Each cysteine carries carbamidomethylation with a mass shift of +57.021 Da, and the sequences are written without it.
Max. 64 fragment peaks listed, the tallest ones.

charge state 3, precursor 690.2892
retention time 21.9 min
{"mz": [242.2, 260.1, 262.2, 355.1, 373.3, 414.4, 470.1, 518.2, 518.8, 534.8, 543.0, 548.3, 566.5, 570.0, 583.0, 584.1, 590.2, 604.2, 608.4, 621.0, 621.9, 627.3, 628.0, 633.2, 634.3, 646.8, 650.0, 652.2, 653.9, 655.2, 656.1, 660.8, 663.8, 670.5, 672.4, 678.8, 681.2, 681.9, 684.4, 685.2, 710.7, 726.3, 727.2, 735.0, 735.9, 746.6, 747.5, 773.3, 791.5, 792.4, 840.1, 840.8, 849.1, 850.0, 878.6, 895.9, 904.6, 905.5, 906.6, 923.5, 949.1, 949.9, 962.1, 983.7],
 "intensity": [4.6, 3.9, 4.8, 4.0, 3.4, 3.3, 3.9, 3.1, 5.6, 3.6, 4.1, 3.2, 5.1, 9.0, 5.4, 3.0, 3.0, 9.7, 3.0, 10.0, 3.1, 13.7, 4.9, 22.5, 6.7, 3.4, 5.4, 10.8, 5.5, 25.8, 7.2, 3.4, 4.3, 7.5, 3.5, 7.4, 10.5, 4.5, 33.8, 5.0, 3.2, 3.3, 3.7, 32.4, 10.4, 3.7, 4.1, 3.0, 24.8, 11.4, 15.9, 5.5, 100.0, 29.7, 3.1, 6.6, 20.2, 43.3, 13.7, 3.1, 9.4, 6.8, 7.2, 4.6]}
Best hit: DGSIDICGTDHAPHSDEDK
Confidence: 99%
Modified residues: only the fixed ones
Precursor error: +0.9 ppm
Explained intensity: 55%
Cleavages seen: 8 of 18
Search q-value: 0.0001
Measured neutral mass: 2067.846 Da
Annotation:
b3 260.1
y2 262.2
y16^3 604.2
y17^3 633.2
y18^3 652.2
y12^2 655.2
precursor-H2O^3 684.4
y13^2 735.0
y14^2 791.5
b16^2 or y15-H2O^2 840.1
y15^2 849.1
b17^2 904.6
y16^2 905.5
y17^2 949.1

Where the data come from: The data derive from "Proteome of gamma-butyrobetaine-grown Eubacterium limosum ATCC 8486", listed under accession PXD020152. The sample comes from Eubacterium limosum. Cells lysed (RIPA, urea/thiourea), TCA precipitated, reduced, alkylated, trypsin digested; online 2D LC (high-pH C18 in 8 fractions, then low-pH C18) on Orbitrap Fusion, data-dependent MS/MS. Proteins were cut into peptides with trypsin. The instrument was Orbitrap Fusion. Fragment masses are of low resolution, good to about 0.5 m/z.